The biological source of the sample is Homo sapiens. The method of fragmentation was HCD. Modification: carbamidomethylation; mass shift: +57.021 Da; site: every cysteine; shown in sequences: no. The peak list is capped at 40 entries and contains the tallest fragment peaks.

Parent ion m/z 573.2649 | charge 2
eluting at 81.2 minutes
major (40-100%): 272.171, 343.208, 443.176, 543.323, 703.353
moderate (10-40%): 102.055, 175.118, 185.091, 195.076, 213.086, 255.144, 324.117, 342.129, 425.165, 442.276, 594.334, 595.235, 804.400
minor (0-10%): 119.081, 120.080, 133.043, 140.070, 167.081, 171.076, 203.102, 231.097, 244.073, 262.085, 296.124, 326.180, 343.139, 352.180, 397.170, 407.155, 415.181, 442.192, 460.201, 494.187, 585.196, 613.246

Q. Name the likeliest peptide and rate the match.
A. (-17.03)-QTETCTVAPR
Probability correct: 99%

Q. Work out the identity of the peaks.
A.
343.208: y3
543.323: y5
272.171: y2
703.353: y6
443.176: b4
442.276: y4
804.400: y7
102.055: imm. E
175.118: y1
213.086: b2
425.165: b4-H2O
342.129: b3
185.091: a2
255.144: y2-NH3
324.117: b3-H2O
195.076: b2-H2O
415.181: a4
133.043: imm. C(cam)
231.097: int TE
262.085: int TC
326.180: y3-NH3
203.102: int TE-CO
585.196: b5-H2O
352.180: y6++
244.073: int TC-H2O

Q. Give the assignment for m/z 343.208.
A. m/z 343.208 = y3; the last 3 residues (APR), charge 1+.